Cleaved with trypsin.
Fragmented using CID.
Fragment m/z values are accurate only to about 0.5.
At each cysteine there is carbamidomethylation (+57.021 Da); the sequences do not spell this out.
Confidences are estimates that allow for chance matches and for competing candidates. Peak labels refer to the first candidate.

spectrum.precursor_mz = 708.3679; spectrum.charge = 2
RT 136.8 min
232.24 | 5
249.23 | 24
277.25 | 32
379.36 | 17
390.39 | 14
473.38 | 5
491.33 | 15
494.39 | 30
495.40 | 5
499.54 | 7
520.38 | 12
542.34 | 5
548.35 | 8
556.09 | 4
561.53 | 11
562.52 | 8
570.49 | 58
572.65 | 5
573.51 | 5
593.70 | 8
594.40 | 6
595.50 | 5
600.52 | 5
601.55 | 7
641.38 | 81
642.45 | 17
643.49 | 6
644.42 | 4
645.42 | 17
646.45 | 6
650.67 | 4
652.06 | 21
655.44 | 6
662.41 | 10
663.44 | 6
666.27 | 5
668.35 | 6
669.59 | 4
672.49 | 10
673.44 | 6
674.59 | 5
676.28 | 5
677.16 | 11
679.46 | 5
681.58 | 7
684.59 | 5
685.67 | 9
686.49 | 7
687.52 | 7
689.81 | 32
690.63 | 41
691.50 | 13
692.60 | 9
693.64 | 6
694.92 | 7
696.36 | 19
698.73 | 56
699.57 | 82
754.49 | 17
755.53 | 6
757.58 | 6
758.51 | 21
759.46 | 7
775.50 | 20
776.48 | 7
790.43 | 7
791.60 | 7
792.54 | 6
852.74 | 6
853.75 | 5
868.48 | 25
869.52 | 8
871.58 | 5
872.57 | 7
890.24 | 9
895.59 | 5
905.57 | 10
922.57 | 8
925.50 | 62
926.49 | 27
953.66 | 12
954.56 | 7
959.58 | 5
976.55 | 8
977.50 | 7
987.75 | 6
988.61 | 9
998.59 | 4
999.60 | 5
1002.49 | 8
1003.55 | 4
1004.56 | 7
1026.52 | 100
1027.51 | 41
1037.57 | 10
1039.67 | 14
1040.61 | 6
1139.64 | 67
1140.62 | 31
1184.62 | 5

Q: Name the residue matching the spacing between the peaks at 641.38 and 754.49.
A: A residue mass of 113.08, that of leucine or isoleucine (L/I), matches the observed gap of 113.11.

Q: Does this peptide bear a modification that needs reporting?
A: No.

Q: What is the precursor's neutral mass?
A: With 1.00728 as the proton mass, (m/z − 1.00728) × 2 = 1414.721 Da.

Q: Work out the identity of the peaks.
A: y2+ = 232.24 | a2+ = 249.23 | b2+ = 277.25 | y3+ = 379.36 | b3+ = 390.39 | b4-H2O+ = 473.38 | b4+ = 491.33 | y4+ = 494.39 | y4+ M+1 = 495.40 | a5+ = 520.38 | b5+ = 548.35 | y10-H2O++ = 561.53 | y10++ = 570.49 | y5+ = 641.38 | y5+ M+1 = 642.45 | b6-NH3+ = 645.42 | b6-NH3+ M+1 = 646.45 | y11++ = 652.06 | b6+ = 662.41 | b6+ M+1 = 663.44 | precursor-H2O++ = 699.57 | y6+ = 754.49 | y6+ M+1 = 755.53 | b7-NH3+ = 758.51 | b7-NH3+ M+1 = 759.46 | b7+ = 775.50 | b7+ M+1 = 776.48 | y7+ = 868.48 | y7+ M+1 = 869.52 | b8-NH3+ = 905.57 | b8+ = 922.57 | y8+ = 925.50 | y8+ M+1 = 926.49 | y9+ = 1026.52 | y9+ M+1 = 1027.51 | b9+ = 1037.57 | y10+ = 1139.64 | y10+ M+1 = 1140.62 | b10+ = 1184.62

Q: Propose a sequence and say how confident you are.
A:
#1 IYITGNIFDFGR [99%]